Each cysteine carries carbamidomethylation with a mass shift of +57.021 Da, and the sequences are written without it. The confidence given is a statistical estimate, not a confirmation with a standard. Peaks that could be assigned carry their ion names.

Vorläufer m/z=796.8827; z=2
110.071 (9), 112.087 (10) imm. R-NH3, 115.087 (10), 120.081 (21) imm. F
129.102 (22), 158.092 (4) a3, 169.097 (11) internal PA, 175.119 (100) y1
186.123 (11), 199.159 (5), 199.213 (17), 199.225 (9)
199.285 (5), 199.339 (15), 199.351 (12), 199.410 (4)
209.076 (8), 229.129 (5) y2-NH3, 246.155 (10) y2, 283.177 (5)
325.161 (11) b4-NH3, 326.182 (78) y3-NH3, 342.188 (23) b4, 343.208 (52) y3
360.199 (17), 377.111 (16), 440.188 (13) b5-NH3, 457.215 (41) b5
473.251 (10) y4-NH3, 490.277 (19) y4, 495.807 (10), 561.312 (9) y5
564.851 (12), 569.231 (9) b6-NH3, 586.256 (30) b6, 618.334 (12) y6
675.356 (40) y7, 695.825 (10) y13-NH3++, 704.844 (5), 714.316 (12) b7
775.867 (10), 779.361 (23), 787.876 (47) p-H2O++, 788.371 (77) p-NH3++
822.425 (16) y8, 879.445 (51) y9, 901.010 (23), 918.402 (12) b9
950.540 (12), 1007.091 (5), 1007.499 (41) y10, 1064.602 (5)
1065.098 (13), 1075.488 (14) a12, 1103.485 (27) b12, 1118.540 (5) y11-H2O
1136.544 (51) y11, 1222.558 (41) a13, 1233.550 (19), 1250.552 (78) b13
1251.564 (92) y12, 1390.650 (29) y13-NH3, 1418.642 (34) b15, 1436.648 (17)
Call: GGARDEQGFGGAFPAR
Posterior probability: 99%
PTMs: none; Share of listed intensity explained: 78%; Backbone bonds with an ion: 12 of 15; Observed mass: 1591.751 Da; Residues the ladder does not order: G1-R4

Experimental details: Sampled organism(s): Homo sapiens. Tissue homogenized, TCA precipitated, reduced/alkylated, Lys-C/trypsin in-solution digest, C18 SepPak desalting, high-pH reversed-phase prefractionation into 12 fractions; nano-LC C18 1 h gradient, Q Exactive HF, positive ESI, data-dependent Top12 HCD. The protease here was trypsin. Fragmentation type: HCD.